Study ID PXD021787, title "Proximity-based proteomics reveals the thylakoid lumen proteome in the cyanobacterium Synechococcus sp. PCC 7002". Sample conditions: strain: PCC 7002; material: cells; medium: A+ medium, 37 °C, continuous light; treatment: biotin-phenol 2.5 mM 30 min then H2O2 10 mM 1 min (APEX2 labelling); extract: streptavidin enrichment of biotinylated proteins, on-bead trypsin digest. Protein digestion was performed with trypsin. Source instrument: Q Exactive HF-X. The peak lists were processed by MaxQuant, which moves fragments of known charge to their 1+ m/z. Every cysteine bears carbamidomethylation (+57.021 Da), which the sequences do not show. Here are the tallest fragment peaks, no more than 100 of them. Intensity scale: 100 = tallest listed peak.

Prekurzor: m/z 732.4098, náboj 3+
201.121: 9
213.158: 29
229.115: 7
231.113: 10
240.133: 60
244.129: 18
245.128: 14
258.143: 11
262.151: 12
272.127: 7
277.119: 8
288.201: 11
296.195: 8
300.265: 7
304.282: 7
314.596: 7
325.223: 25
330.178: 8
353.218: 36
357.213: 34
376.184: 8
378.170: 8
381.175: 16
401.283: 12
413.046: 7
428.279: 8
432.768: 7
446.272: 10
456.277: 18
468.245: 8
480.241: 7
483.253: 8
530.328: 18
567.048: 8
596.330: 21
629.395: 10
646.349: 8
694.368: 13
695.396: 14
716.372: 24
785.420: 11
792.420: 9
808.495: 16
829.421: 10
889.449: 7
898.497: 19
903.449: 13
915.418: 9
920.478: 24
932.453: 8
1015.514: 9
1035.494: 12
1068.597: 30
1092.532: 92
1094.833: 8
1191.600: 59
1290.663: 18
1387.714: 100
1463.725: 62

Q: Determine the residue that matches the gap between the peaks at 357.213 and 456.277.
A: gap=99.064; residue=valine (V); residue mass=99.068

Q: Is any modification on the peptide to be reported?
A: Yes. What should be reported: dioxidation on M16.

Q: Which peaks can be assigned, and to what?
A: 201.121 = int. VE-CO; 213.158 = b2; 229.115 = int. VE; 240.133 = int. PAA; 244.129 = int. VSG; 288.201 = y2; 296.195 = int. PVV; 353.218 = int. PAAI; 357.213 = b4; 401.283 = y3; 456.277 = b5; 468.245 = int. PVVGD; 530.328 = y4; 629.395 = y5; 694.368 = y12++; 695.396 = b8; 792.420 = y6; 808.495 = b9; 903.449 = y7-NH3; 920.478 = y7; 1035.494 = y8; 1092.532 = y9; 1191.600 = y10; 1290.663 = y11; 1387.714 = y12

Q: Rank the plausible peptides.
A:
- IVSGVPAAIPVVGDQM(diox)VELLR: 90%